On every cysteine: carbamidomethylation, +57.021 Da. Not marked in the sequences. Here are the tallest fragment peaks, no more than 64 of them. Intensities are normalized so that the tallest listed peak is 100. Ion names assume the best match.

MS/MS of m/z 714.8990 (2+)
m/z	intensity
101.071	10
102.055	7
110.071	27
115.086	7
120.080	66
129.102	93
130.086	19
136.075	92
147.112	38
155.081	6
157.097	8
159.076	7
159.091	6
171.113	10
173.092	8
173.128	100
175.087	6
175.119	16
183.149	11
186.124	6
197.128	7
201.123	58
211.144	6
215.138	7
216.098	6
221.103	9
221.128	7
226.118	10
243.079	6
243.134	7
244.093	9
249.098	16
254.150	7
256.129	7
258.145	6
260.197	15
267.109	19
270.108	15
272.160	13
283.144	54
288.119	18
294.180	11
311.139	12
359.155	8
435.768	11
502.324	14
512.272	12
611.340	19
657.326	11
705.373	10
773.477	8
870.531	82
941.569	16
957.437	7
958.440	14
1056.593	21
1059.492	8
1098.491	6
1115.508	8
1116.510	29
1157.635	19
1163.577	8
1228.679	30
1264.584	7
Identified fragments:
147.112  y1 +K
260.197  y2 +L
502.324  y4 +E[Methyl]V
773.477  y7 +GTI
870.531  y8 +P
435.768  y8++
941.569  y9 +A
1056.593  y10 +D
1157.635  y11 +T
1228.679  y12 +A
201.123  b2 +TV
272.160  b3 +A
129.102  y1-H2O
130.086  y1-NH3
254.150  b3-H2O
173.128  a2
226.118  internal-APG
256.129  internal-PGT
270.108  internal-ATD-H2O
288.119  internal-ATD
359.155  internal-ATDA
512.272  internal-PGTIE[Methyl]
611.340  internal-PGTIE[Methyl]V
Possible sequences: {"TVATDAPGTIE[Methyl]VLK": "strong"}
Formula: C63H109N15O22
Precursor error: -2.6 ppm
Share of listed intensity explained: 52%
Bonds covered: 9 of 13
Order not fixed by the main ion series: T1-V2, G8-I10, E11-V12

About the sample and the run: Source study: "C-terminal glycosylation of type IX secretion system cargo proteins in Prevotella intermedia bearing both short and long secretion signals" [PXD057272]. Organism: Prevotella intermedia ATCC 25611 = DSM 20706. Proteolytic enzyme: trypsin. Acquisition was done on Orbitrap Fusion Lumos.